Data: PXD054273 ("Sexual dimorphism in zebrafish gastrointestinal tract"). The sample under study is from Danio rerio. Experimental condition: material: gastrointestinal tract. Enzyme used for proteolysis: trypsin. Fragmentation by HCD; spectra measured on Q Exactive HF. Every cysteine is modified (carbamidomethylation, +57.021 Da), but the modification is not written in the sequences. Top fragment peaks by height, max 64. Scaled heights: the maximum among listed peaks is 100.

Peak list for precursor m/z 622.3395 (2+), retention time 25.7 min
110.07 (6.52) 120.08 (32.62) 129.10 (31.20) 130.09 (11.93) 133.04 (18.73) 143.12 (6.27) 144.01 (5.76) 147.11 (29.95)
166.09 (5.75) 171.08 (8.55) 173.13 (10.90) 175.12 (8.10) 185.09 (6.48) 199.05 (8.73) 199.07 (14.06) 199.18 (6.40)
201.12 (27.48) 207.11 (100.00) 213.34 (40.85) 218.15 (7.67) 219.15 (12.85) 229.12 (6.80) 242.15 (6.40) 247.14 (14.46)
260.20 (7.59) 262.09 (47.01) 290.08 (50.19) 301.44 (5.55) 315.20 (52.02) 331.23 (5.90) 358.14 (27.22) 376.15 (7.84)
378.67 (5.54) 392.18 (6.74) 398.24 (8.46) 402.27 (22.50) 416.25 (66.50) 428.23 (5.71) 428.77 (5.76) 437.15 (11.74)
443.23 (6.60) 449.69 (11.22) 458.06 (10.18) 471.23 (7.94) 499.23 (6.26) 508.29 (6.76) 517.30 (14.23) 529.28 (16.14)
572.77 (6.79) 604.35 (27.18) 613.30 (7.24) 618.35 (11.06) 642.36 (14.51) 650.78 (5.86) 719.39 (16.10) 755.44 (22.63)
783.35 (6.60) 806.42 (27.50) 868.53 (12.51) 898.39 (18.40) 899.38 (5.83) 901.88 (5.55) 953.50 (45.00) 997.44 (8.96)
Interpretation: EVM[Oxidation]ILITGSHK - 0.99
Mods: oxidation on M3
Elemental formula: C54H94N14O17S
Backbone bonds with an ion: 7 of 10
Protein match: Glucosamine-6-phosphate isomerase 1 isoform X1 (gnpda1, A0AC58H6B4)
Neutral mass: 1242.664 Da
Peak annotations:
ion	m/z
y1-18	129.10
y1	147.11
a2	201.12
b3-18	358.14
y7	755.44
y5	529.28
y6	642.36
y8	868.53
y1-17	130.09
b4-18	471.23
b3	376.15
b2	229.12
y9^2+	508.29
H immonium	110.07
y4	428.23